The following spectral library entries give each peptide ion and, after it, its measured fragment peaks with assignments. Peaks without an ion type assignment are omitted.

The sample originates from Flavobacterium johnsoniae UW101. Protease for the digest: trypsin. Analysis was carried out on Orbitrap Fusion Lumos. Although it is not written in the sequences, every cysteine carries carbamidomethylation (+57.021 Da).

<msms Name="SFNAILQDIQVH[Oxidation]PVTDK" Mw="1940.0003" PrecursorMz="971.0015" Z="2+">
<mz>420.186 559.305 349.149 695.333 1167.593 712.359 207.112 1052.566 922.460 811.426 1408.732 357.176 235.107 939.484 363.185 533.269 392.192 1278.629 402.175 333.154 505.274 381.186 242.149 921.468 413.201 299.170 321.155 186.086 197.127 541.294 158.091 169.132 516.243 201.123 244.092 262.117 1295.645</mz>
<intensity>999 735 589 443 366 361 360 348 325 309 301 278 271 267 266 205 198 185 178 172 161 157 151 146 140 140 140 139 127 126 116 107 105 95 87 87 81</intensity>
<ann>"b4" "y5" "b3" "y6-17" "y10" "y6" "a2" "y9" "y8-17" "y7" "y12" "internal LQD" "b2" "y8" "y3" "b5" "a4" "y11-17" "b4-18" "internal FNA" "a5" "internal QVH[Oxidation]" "internal LQ" "y8-18" "internal PVTD" "internal NAI" "a3" "internal NA" "internal PV" "y5-18" "internal NA-28" "internal PV-28" "b5-17" "internal VT" "internal QD" "internal FN" "y11"</ann>
</msms>
P(correct): 0.90

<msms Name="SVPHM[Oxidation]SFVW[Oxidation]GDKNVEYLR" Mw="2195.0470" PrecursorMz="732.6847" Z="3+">
<mz>159.112 1093.557 793.416 1295.630 175.118 580.306 921.508 679.374 451.265 856.419 1277.621 639.312 1036.533 638.302 1628.808 1394.699 888.422 670.652 776.387 187.107 552.254</mz>
<intensity>999 932 823 649 581 530 513 494 390 362 326 266 216 206 201 196 180 175 153 150 146</intensity>
<ann>"a2" "y9" "y6" "y10" "y1" "y4" "y7" "y5" "y3" "y14-64^2" "y10-18" "y10-18^2" "y8" "y15^3" "y13" "y11" "y14^2" "y16^3" "y6-17" "b2" "b9^2"</ann>
</msms>
P(correct): 0.90

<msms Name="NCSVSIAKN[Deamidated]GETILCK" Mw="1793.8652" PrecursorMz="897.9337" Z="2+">
<mz>307.142 275.080 344.101 935.445 420.226 820.419 1134.574 362.111 443.168 1063.540 147.112 274.121 530.202 1334.694 403.144 289.132 258.053 548.210 247.085 200.139 329.125 290.115 917.438 533.312 1247.654 975.448 274.138 201.123 347.137 430.194</mz>
<intensity>999 863 653 550 537 339 297 277 261 241 183 179 177 157 146 145 137 137 118 107 97 93 85 85 80 78 77 68 67 60</intensity>
<ann>"y2" "b2" "b3-18" "y8" "y3" "y7" "y10" "b3" "b4-18" "y9" "y1" "internal LC" "b5-18" "y12" "internal N[Deamidated]GET" "y2-18" "b2-17" "b5" "a2" "internal AK" "internal CSV-18" "y2-17" "y8-18" "y4" "y11" "b9" "internal SVS" "internal SI" "internal CSV" "internal KN[Deamidated]GE"</ann>
</msms>
P(correct): 0.99

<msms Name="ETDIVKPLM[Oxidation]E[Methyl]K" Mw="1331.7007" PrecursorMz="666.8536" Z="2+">
<mz>647.339 583.341 346.122 775.433 711.435 874.500 328.112 810.503 129.101 441.195 431.211 459.206 437.204 657.849 634.854 213.086 201.122 358.177 629.329 272.159 1102.609 203.101 373.206 1038.612 147.112 228.169 330.164 231.096 551.809 290.170 757.421 229.117 923.588 987.583 501.234 540.263 130.085 550.287 602.332 519.810 558.275 494.297 570.333 217.081 339.237 530.279 388.220 211.143</mz>
<intensity>999 721 597 534 439 425 405 369 330 220 201 197 192 169 163 155 149 143 139 139 128 125 124 117 116 110 107 105 91 90 89 85 78 78 75 73 72 64 64 61 61 60 52 49 46 45 45 44</intensity>
<ann>"y5" "y5-64" "b3" "y6" "y6-64" "y7" "b3-18" "y7-64" "y1-18" "b4-18" "a4" "b4" "y3" "parent-18^2" "parent-64^2" "b2-18" "internal DI-28" "internal PLM[Oxidation]" "y5-18" "y2-18" "y9" "a2" "y3-64" "y9-64" "y1" "internal VK" "internal TDI" "b2" "y9^2" "y2" "y6-18" "internal DI" "y8-64" "y8" "internal PLM[Oxidation]E[Methyl]" "b5-18" "y1-17" "y4" "y10^2" "y9-64^2" "b5" "y8^2" "y10-64^2" "internal TD" "internal KPL" "a5" "y6^2" "internal PL"</ann>
</msms>
P(correct): 0.90